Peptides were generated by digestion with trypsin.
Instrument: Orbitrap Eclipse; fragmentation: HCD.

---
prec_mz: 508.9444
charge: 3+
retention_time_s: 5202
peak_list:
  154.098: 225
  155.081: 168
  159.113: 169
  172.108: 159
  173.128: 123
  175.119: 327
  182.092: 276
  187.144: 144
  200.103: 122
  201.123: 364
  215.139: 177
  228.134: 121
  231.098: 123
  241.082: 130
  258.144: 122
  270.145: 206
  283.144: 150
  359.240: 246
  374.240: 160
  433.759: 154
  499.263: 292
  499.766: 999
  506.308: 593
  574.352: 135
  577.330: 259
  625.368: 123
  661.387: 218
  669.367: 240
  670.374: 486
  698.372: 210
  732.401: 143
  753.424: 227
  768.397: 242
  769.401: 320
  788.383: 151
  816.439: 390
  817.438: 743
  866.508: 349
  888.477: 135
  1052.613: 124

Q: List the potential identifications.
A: EEITSVLQDHLLK (99%)

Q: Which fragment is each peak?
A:
y3^2+	187.14
y5	625.37
y6	753.42
y7	866.51
y7^2+	433.76
y9	1052.61
y10^2+	577.33
b2-H2O	241.08
a2	231.10

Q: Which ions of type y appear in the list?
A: y3, y5, y6, y7, y9 and y10.

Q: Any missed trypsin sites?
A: Zero missed sites.